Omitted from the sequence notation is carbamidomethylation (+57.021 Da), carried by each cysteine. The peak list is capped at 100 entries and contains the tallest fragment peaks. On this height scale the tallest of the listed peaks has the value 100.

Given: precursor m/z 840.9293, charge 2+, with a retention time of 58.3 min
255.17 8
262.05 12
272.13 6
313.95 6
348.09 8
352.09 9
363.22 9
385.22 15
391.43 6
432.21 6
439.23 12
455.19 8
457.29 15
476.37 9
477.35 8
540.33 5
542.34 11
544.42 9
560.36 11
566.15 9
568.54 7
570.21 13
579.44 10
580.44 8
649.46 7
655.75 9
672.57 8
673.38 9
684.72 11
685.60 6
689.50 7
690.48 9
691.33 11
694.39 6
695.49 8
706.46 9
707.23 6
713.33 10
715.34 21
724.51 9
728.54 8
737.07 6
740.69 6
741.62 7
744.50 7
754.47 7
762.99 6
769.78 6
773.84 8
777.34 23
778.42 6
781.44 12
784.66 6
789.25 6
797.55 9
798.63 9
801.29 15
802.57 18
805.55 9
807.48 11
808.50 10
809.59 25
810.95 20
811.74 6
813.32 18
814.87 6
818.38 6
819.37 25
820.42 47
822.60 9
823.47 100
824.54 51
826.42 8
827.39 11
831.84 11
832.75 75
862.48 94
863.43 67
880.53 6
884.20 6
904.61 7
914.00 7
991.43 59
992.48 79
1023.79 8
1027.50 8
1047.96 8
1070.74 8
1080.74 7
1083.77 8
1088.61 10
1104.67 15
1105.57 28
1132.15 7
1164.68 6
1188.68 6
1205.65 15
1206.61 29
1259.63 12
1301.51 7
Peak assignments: 262.05 [y2], 348.09 [b3], 363.22 [y3], 476.37 [y4 or b4], 560.36 [b5-NH3], 672.57 [b6-H2O], 673.38 [b6-NH3], 690.48 [b6], 694.39 [y5], 819.37 [b7], 831.84 [p-H2O^2], 862.48 [y7], 863.43 [y7 iso1], 991.43 [y8], 1104.67 [y9], 1205.65 [y10 or b10]
ID: YALQTLEPAW(+31.99)ITSR
Confidence: fairly confident, 90%
Next best: none found
PTMs: dioxidation on W10; Chemical formula: C76H117N19O24; Monoisotopic mass: 1679.8519 Da; Bonds covered: 7 of 13; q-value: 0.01; Neutral mass: 1679.844 Da

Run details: The sample analysed here came from Arabidopsis thaliana. Sample conditions: material: plasma membrane fraction, GFP-trap co-immunoprecipitate. Protease used: trypsin. Data were collected with CID fragmentation on LTQ Orbitrap Elite. The fragment scans are low resolution (about ±0.5 m/z).